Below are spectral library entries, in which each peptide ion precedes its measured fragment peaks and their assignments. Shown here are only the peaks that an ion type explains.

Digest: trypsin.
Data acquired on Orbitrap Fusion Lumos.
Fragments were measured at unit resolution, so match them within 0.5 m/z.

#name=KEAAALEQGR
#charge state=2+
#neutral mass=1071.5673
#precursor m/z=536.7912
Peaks
101.04;5 a1
175.20;11 y1
232.09;4 y2
240.19;22 b2-H2O
258.20;5 b2
329.26;4 b3
360.15;14 y3
383.11;3 b4-NH3
400.21;5 b4
443.29;2 a5
489.25;13 y4
602.32;27 y5
673.38;21 y6
744.32;33 y7
815.46;100 y8
816.35;7 y8 iso1
944.41;26 y9
END
Assignment confidence: confident, 99%

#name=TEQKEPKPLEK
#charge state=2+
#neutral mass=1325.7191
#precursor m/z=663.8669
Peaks
129.12;33 y1-H2O
231.11;56 b2
468.27;20 y4-H2O
487.24;87 b4
616.31;100 b5
711.27;38 y6
840.33;61 y7
END
Assignment confidence: confident, 99%

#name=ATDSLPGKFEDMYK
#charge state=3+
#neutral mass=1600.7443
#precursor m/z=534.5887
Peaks
120.07;14 imm F
129.14;26 y1-H2O
136.10;27 imm Y
145.11;33 a2
147.09;21 y1
155.03;13 b2-H2O
173.14;37 b2
260.11;16 a3
270.15;11 b3-H2O
288.12;8 b3
310.22;14 y2
357.19;4 b4-H2O
375.14;4 b4
441.19;10 y3
480.72;5 y7^2+
509.27;10 y8^2+
556.17;9 y4
557.87;100 y9^2+
614.50;7 y10^2+
657.80;9 y11^2+
685.19;7 y5
715.40;16 y12^2+
765.80;7 y13^2+
832.33;25 y6
960.39;4 y7
1114.51;5 y9
END
Assignment confidence: confident, 99%

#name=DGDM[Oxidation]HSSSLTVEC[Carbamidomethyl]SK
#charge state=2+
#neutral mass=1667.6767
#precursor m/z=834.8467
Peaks
110.07;30 imm H
129.03;29 y1-H2O
147.10;35 y1
173.20;15 b2
216.14;29 y2-H2O
234.18;60 y2
288.21;55 b3
394.11;100 y3
435.16;10 b4
523.24;72 y4
544.28;54 a5
617.73;30 y11^2+
622.18;38 y5
723.27;62 y6
746.29;21 b7
777.40;33 y14^2+
825.74;15 parent-H2O^2+
923.30;12 y8
1010.34;9 y9
END
Assignment confidence: confident, 99%

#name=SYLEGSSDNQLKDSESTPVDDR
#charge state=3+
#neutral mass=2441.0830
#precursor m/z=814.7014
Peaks
136.17;12 imm Y
175.15;19 y1
223.12;100 a2
251.09;44 b2
290.13;41 y2
346.17;3 b3-H2O
364.14;8 b3
387.19;2 y3-H2O
405.20;4 y3
504.20;3 y4
601.28;37 y5
602.25;11 y5 iso1
624.88;2 y11^2+
702.36;10 y6
703.45;6 y6 iso1
789.31;13 y7
802.51;6 y14^2+
918.38;3 y8
END
Assignment confidence: confident, 99%

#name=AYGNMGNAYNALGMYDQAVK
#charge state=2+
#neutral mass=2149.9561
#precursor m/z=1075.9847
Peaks
104.14;10 imm M
129.11;11 y1-H2O
136.09;71 imm Y
147.08;28 y1
207.14;45 a2
228.15;9 y2-H2O
235.02;41 b2
246.20;34 y2
317.25;29 y3
389.09;21 b4-NH3
406.16;20 b4
427.32;25 y4-H2O
445.25;66 y4
537.08;20 b5
560.27;48 y5
577.17;19 b6-NH3
605.26;11 y11^2+
690.32;16 b7-H2O
691.21;28 b7-NH3
708.18;11 b7
723.29;42 y6
761.21;9 b8-H2O
762.22;23 b8-NH3
779.34;13 b8 or y14^2+
854.33;29 y7
893.45;10 y8-H2O
911.35;100 y8
1614.67;14 y15
END
Assignment confidence: confident, 99%